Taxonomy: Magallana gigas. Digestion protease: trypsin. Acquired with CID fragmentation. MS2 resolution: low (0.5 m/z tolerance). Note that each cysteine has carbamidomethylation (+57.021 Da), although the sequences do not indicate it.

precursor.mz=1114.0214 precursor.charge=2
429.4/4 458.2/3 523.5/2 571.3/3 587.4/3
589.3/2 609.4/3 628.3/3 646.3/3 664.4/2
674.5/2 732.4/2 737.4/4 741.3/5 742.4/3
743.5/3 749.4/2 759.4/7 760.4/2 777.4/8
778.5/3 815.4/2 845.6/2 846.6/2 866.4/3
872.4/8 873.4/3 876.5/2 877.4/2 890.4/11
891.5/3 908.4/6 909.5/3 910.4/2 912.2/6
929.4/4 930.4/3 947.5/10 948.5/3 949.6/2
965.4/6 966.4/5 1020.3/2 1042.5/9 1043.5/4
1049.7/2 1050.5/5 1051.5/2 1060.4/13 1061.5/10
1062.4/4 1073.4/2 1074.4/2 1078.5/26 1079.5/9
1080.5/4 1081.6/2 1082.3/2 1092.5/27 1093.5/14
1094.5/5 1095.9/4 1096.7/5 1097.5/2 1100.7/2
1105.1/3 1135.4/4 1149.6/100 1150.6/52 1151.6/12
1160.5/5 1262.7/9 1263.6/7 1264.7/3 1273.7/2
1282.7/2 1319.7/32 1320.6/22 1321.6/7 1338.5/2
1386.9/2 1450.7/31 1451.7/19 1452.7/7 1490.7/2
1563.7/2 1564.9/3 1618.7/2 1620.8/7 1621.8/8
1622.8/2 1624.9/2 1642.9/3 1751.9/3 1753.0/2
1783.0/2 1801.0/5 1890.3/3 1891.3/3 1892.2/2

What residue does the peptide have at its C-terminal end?
Arginine, written R.

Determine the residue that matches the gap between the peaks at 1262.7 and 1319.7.
The observed gap, 57.0, agrees with the residue mass of glycine (G), 57.0.

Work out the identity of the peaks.
y5 (609.4), y6 +Q (737.4), y7 +E (866.4), y9 +PE (1092.5), y10 +G (1149.6), y11 +I (1262.7), y12 +G (1319.7), y13 +M (1450.7), y15 +GI (1620.8), y16 +M (1751.9), b8 (777.4), b9 +M (908.4), b10 +G (965.4), b11 +I (1078.5), b12 +G (1135.4), b15 +PEE (1490.7), b16 +Q (1618.7), b5-H2O (458.2), b6-H2O (589.3), b7-H2O (646.3), b8-H2O (759.4), b9-H2O (890.4), b10-H2O (947.5), b11-H2O (1060.4), a11 (1050.5), precursor-H2O++ (1105.1), b8-H2O isotope (760.4), b8 isotope (778.5), b9-H2O isotope (891.5), b9 isotope (909.5), b10-H2O isotope (948.5), b11-H2O isotope (1061.5), b11 isotope (1079.5), y9 isotope (1093.5), y10 isotope (1150.6), y11 isotope (1263.6), y12 isotope (1320.6), y13 isotope (1451.7), y15 isotope (1621.8), y16 isotope (1753.0)

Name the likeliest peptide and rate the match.
STSEAMGIMGIGPEEQSAIYR
Match confidence: 99%

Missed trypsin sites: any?
There are none.

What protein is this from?
Myosin heavy chain, non-muscle (CGI_10008717, K1QXX7), residues 99 to 119.